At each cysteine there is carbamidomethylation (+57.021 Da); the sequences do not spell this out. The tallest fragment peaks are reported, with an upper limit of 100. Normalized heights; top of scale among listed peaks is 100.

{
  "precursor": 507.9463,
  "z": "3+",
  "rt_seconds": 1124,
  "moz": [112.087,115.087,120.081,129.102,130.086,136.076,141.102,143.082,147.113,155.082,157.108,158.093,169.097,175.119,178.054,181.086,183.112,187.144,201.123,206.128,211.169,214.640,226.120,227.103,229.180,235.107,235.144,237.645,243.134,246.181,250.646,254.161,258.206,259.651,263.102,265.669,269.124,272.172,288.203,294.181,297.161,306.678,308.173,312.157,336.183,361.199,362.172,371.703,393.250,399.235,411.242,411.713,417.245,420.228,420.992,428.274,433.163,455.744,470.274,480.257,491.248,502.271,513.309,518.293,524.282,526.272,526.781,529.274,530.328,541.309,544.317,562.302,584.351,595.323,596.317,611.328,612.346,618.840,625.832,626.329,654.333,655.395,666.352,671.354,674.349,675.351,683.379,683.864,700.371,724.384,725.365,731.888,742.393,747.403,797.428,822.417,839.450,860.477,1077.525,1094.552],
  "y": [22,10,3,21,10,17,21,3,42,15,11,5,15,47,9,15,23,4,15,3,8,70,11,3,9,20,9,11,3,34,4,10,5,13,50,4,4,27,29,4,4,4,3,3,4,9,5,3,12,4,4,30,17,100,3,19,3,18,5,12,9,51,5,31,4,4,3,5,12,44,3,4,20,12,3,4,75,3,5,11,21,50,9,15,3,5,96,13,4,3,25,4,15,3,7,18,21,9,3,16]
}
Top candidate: RELAAAAPAGADRPR [high]
Elemental formula: C63H108N24O20; Matched intensity: 60%; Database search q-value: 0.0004; Precursor neutral mass: 1520.817 Da; Stretches of unproven order: R1-E2, G10-D12
Peak identities:
y1 175.119
y2 272.172
y3 428.274
y3 2+ 214.640
y6 671.354
y6 2+ 336.183
y7 742.393
y7 2+ 371.703
y8 839.450
y8 2+ 420.228
y9 2+ 455.744
y11 2+ 526.781
y12 2+ 562.302
y13 2+ 618.840
b3 399.235
b4 470.274
b5 541.309
b6 612.346
b6 2+ 306.678
b7 683.379
b12 1094.552
b13 2+ 625.832
b14 2+ 674.349
y1-H2O 157.108
y1-NH3 158.093
y2-H2O 254.161
y3-NH3 411.242
y3-NH3 2+ 206.128
y4-NH3 526.272
y5-H2O 596.317
y6-NH3 654.333
y7-H2O 724.384
y7-NH3 725.365
y8-NH3 822.417
y8-NH3 2+ 411.713
b2-NH3 269.124
b5-NH3 524.282
b6-NH3 595.323
b7-NH3 666.352
b12-NH3 1077.525
a6 584.351
precursor-NH3 3+ 502.271
AA-CO internal 115.087
AP-CO internal 141.102
AA internal 143.082
AP internal 169.097
PAG internal 226.120
EL internal 243.134
immonium R-NH3 112.087

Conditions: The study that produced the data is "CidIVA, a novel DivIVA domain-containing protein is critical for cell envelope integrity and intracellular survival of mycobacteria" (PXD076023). The sample: organism: Mycobacterium smegmatis; material: cell lysate immunoprecipitate; treatment: anti-FLAG pull-down; time: 12 h growth. Proteins were proteolysed with trypsin. Fragmentation by HCD; spectra measured on orbitrap.